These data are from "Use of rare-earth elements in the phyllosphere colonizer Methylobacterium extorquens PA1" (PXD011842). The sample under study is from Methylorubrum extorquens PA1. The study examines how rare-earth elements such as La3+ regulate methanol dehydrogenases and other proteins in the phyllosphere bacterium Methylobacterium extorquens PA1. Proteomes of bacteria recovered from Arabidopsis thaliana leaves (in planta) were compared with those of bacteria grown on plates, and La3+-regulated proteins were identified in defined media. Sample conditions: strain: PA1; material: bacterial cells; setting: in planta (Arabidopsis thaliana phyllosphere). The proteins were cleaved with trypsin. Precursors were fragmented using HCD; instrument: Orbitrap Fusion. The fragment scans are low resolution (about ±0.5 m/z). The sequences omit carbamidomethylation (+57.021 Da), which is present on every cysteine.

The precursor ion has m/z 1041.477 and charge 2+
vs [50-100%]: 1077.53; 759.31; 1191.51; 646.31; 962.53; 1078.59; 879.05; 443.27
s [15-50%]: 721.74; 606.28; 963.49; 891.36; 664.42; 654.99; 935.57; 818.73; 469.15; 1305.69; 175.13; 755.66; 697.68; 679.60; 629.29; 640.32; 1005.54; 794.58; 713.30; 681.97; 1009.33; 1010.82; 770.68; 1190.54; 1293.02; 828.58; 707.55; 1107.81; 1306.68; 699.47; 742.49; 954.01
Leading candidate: TGSTTDTLDIDGGQDTDTIR (0.90)
PTMs: none
Backbone bonds with an ion: 6 of 19
Precursor neutral mass: 2080.939 Da
Stretches of unproven order: T1-T7, G12-I19
Peak identities: y1 at 175.13; b7-H2O at 646.31; b7 at 664.42; b8-H2O at 759.31; y9 at 962.53; y9 M+1 at 963.49; b10 at 1005.54; y10 at 1077.53; y10 M+1 at 1078.59; y11 at 1190.54; y12 at 1305.69; y12 M+1 at 1306.68